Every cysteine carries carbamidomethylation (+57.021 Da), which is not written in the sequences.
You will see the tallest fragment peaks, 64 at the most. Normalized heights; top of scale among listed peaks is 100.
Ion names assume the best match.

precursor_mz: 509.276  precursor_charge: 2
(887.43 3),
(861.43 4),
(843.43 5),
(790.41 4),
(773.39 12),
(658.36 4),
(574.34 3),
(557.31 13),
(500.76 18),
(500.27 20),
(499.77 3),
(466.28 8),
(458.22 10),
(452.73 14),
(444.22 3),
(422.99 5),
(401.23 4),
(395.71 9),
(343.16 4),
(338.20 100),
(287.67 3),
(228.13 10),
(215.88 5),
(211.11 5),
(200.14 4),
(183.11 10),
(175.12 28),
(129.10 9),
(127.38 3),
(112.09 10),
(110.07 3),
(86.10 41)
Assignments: 175.12 (y(1) +R), 574.34 (y(5)), 287.67 (y(5)++), 338.20 (y(6)++ +T), 790.41 (y(7) +D), 395.71 (y(7)++), 452.73 (y(8)++ +N), 228.13 (b(2) +LN), 343.16 (b(3) +D), 843.43 (b(8)), 401.23 (y(3)-NH3), 557.31 (y(5)-NH3), 658.36 (y(6)-NH3), 773.39 (y(7)-NH3), 887.43 (y(8)-NH3), 211.11 (b(2)-NH3), 200.14 (a(2)), 500.27 (precursor-H2O++), 500.76 (precursor-NH3++), 86.10 (Imm-L/I), 112.09 (Imm-R-NH3)
Putative IDs:
  LNDTGVSRR, 99%
Modifications: none | Elemental formula: C40H72N16O15 | Monoisotopic mass: 1016.5363 Da | Explained intensity: 83% | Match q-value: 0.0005 | Species: Frankia alni | Neutral mass: 1016.537 Da

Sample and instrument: The sample was obtained from Frankia alni ACN14a. Recorded for this sample: strain: ACN14a. Protease for the digest: trypsin. Acquisition was done on Q Exactive.